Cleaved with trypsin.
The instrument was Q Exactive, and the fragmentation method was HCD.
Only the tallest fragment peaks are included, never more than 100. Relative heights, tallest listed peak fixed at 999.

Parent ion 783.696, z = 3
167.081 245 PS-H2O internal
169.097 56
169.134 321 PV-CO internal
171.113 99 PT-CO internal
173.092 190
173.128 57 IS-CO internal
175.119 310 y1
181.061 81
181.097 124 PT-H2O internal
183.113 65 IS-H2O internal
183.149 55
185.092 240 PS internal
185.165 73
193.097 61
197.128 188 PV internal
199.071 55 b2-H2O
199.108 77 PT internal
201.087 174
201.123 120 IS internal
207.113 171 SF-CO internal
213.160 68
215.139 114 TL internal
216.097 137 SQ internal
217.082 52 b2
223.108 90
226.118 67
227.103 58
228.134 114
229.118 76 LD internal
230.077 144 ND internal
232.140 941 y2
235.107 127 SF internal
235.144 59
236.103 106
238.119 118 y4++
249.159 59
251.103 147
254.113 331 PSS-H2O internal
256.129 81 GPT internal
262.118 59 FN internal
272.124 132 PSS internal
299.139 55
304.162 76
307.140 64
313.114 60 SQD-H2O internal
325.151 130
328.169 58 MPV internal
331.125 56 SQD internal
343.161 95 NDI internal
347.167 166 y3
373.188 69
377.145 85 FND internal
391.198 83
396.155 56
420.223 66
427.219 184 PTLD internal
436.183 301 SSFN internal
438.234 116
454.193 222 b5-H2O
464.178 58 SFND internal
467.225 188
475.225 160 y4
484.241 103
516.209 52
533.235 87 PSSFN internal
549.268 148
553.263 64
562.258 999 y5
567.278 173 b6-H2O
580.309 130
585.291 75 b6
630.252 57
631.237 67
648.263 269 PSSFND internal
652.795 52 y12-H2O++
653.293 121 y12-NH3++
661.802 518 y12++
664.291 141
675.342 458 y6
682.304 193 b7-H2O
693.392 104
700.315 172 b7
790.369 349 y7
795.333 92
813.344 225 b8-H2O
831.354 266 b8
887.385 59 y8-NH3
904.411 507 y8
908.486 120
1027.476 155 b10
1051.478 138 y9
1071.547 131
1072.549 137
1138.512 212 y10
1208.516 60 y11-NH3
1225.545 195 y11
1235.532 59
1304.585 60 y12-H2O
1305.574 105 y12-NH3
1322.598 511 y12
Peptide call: ESGPTLDMPVPSSFNDISQDGR - 0.99
Modified residues: none
Intensity explained: 76%
Bond coverage: 16 of 21
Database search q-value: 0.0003
Stretches of unproven order: E1-S2, G3-L6, P9-V10